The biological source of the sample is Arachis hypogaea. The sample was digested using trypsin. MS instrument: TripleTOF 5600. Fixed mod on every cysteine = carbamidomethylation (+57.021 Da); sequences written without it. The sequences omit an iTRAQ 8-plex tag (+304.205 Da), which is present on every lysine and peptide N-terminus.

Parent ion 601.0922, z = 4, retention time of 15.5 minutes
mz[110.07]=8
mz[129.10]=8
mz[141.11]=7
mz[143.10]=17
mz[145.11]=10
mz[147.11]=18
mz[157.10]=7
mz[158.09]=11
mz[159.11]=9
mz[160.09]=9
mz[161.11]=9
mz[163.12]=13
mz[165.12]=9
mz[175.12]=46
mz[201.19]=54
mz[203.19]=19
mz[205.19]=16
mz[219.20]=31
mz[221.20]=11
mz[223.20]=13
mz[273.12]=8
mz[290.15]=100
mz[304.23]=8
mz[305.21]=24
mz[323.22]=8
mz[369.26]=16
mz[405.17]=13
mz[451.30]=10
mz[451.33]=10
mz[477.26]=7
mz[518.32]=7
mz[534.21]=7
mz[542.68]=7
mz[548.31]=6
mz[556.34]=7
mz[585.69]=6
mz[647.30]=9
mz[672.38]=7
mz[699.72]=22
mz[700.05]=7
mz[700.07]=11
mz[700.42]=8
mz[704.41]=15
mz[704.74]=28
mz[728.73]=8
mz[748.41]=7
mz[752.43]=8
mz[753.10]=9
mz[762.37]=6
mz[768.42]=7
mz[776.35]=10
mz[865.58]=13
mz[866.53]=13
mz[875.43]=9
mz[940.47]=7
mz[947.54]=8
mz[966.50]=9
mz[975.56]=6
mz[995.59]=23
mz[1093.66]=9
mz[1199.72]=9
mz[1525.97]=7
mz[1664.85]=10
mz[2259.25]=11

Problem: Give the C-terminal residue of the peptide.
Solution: R = arginine.

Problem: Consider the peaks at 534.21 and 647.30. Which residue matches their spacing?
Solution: With a residue mass of 113.08, leucine or isoleucine (L/I) matches the gap of 113.09.

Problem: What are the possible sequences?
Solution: KEEVKVEIEDDR [99%]

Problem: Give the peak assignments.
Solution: 290.15 (y2+); 175.12 (y1+); 704.74 (b10+++); 305.21 (whole tag); 995.59 (b3+); 369.26 (b1++); 405.17 (y3+); 158.09 (y1-NH3+); 1664.85 (y11+); 776.35 (y6+); 647.30 (y5+); 273.12 (y2-NH3+); 542.68 (b6+++); 534.21 (y4+); 768.42 (y10++); 585.69 (b7+++)

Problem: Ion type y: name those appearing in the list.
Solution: y1, y2, y3, y4, y5, y6, y10 and y11.

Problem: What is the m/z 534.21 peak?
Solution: m/z 534.21 is labelled y4+, which refers to the last 4 residues (EDDR), charge 1+.

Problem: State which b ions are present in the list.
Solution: b1, b3, b6, b7 and b10.

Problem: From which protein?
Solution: SHSP domain-containing protein (Ahy_B07g087831, A0A444YD32), residues 78 to 89 (shared; other genes: 1).